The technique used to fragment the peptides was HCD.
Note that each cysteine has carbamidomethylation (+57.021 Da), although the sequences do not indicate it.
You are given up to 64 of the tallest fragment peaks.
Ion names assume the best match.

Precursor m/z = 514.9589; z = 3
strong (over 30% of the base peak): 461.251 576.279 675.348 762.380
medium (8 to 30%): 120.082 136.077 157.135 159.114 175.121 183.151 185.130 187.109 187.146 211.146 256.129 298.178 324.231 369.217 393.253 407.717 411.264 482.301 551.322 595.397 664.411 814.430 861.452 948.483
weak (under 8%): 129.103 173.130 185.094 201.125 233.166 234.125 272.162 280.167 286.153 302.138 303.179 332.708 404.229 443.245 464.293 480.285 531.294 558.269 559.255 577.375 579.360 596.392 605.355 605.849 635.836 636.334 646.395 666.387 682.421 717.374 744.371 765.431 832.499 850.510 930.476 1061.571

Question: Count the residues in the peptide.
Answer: Residues: 15.

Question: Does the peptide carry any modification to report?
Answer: No, none to report.

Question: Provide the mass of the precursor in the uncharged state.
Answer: Using (m/z − 1.00728) × 3, the mass is 1541.855 Da.

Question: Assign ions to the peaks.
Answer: 157.135 (a2), 159.114 (internal SV-28), 173.130 (internal LS-28), 175.121 (y1), 183.151 (internal PL-28), 185.094 (internal SP), 185.130 (b2), 187.109 (internal SV), 201.125 (internal LS), 211.146 (internal PL), 256.129 (internal ASP), 272.162 (b3), 280.167 (internal SPL-18), 286.153 (y2-17), 298.178 (internal SPL), 302.138 (internal SVD), 303.179 (y2), 324.231 (internal PLL), 369.217 (b4), 404.229 (y3), 411.264 (internal SPLL), 461.251 (y4), 464.293 (b5-18), 482.301 (b5), 558.269 (y5-18), 559.255 (y5-17), 576.279 (y5), 577.375 (b6-18), 664.411 (b7-18), 675.348 (y6), 682.421 (b7), 744.371 (y7-18), 762.380 (y7), 850.510 (b9-18), 861.452 (y8), 930.476 (y9-18), 948.483 (y9), 1061.571 (y10)

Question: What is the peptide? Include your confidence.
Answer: LASPLLSVSVDGTQR
Confidence in the match: 0.99
Could also be: n/a